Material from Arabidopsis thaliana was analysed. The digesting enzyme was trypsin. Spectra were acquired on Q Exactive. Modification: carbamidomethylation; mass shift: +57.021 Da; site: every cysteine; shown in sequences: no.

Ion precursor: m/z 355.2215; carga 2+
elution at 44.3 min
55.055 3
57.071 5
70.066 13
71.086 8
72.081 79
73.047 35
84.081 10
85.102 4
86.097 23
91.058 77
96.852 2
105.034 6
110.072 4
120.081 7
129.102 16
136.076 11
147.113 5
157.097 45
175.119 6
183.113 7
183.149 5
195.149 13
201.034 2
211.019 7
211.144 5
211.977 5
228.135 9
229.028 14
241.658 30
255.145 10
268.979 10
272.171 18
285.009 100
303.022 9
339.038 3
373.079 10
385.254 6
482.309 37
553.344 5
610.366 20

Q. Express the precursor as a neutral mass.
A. The value is 708.428 Da, the product of (m/z − 1.00728) and 2.

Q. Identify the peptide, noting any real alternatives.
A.
1. VGAPLPR - 0.99

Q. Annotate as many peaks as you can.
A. Imm-V at 72.08; b2 at 157.10; y4 at 482.31; y4²⁺ at 241.66; Imm-L/I at 86.10; y6 at 610.37; y2 at 272.17; a2 at 129.10; Imm-P at 70.07; y2-NH3 at 255.15; b3 at 228.14; y3 at 385.25; y1 at 175.12; internal-PL-CO at 183.15; y5 at 553.34; internal-PL at 211.14

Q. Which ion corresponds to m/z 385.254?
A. What appears at m/z 385.254 is y3, namely the last 3 residues (LPR), charge 1+.

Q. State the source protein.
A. Double-stranded RNA-binding protein 2 (DRB2, Q9SKN2), residues 99 to 105; number of other genes with the same peptide: 2.